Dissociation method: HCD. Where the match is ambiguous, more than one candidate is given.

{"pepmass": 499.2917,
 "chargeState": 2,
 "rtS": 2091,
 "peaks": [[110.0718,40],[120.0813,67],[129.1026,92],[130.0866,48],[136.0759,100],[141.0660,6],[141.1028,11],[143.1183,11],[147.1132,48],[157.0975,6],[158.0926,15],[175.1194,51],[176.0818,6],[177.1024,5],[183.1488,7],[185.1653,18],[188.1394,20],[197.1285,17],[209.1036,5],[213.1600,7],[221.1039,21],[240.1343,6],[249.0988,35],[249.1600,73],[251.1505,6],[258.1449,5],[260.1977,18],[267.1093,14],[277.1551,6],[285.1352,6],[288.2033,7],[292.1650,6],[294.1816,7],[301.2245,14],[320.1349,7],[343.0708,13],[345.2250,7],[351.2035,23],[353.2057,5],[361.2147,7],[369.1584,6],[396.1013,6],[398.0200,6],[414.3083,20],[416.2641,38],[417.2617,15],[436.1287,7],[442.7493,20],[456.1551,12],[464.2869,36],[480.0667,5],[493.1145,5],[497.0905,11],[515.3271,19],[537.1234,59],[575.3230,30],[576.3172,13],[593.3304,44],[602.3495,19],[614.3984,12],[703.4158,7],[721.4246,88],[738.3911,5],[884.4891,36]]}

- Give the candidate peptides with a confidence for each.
  LYKELGFK
Posterior probability: 99%

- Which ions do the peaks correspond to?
  120.0813 (imm F); 129.1026 (y1-H2O); 130.0866 (y1-NH3); 136.0759 (imm Y); 147.1132 (y1); 240.1343 (int(KE-H2O)); 249.1600 (a2); 258.1449 (int(KE)); 277.1551 (b2); 292.1650 (int(YK)); 294.1816 (y2); 351.2035 (y3); 361.2147 (y6++); 442.7493 (y7++); 464.2869 (y4); 575.3230 (y5-H2O); 593.3304 (y5); 703.4158 (y6-H2O); 721.4246 (y6); 884.4891 (y7)

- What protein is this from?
  Prostamide/prostaglandin F synthase (PRXL2B, Q8TBF2), residues 99 to 106.

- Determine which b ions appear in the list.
  b2.

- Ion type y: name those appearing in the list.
  y1, y2, y3, y4, y5, y6 and y7.

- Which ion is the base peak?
  The m/z 136.0759 peak is imm Y, meaning the immonium ion of tyrosine.